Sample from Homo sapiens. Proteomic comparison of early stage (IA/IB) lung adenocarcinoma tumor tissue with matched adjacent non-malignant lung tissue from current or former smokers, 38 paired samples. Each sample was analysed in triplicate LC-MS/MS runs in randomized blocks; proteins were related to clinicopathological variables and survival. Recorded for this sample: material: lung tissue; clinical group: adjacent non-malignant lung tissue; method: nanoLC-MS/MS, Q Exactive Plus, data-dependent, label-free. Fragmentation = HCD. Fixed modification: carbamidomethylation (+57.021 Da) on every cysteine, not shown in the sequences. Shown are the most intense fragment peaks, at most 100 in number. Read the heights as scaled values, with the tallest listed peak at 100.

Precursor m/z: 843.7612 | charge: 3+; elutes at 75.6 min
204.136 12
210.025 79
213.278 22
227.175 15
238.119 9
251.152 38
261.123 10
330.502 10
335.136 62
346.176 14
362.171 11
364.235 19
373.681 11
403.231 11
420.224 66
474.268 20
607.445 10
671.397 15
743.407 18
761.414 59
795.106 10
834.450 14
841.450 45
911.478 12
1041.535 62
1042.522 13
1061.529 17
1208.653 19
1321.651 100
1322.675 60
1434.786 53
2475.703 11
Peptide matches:
1) GGYGLPYTTGKLPYGYGPGGVAGAAGK | 0.90
Mass error: -3.2 ppm
Share of listed intensity explained: 38%
Protein match: Elastin (ELN, P15502)
Organism: Homo sapiens
Neutral mass: 2528.262 Da
Interpreted peaks:
204.136 y_2
335.136 b_4
362.171 int(PYT)
403.231 y_5
474.268 y_6
841.450 y_11
911.478 y_20^2
1041.535 y_22^2
1061.529 y_13
1321.651 y_15